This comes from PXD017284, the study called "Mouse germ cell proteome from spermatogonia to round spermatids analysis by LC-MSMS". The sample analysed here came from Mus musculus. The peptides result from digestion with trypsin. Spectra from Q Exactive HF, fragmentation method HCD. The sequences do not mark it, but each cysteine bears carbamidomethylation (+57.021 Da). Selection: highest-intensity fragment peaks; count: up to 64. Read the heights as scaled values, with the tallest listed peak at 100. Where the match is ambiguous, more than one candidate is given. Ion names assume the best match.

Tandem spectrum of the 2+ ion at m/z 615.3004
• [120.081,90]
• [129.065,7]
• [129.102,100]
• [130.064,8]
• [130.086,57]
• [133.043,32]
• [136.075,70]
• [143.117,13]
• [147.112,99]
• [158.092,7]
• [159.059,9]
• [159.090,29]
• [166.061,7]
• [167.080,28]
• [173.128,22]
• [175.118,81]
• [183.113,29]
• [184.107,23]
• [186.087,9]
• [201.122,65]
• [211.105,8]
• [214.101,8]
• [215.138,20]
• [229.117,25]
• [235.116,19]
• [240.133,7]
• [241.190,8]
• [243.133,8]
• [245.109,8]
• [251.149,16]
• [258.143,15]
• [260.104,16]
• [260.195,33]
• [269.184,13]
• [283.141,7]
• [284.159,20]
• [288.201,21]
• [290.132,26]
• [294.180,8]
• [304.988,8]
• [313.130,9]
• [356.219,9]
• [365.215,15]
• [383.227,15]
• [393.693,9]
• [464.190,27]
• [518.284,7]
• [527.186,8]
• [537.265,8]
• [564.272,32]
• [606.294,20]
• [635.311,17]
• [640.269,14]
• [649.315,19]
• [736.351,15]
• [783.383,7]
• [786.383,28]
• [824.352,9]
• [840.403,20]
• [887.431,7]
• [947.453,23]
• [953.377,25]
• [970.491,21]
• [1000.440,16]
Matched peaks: 129.102: y(1)-H2O; 130.086: y(1)-NH3; 147.112: y(1); 260.104: b(2); 260.195: y(2); 313.130: b(3)-H2O; 393.693: y(6)++; 518.284: y(4); 527.186: int. HMEE; 606.294: precursor-H2O++; 649.315: y(5); 786.383: y(6); 824.352: b(7)-NH3; 953.377: b(8)-NH3; 970.491: y(8)
Top candidate: QMAIHMEELK
Confidence in the match: 99%
Chemical formula: C52H88N14O16S2; Monoisotopic mass: 1228.5944 Da; Mass error: -6.6 ppm; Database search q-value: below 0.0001; Species: Mus musculus; Order not fixed by the main ion series: Q1-M2, A3-I4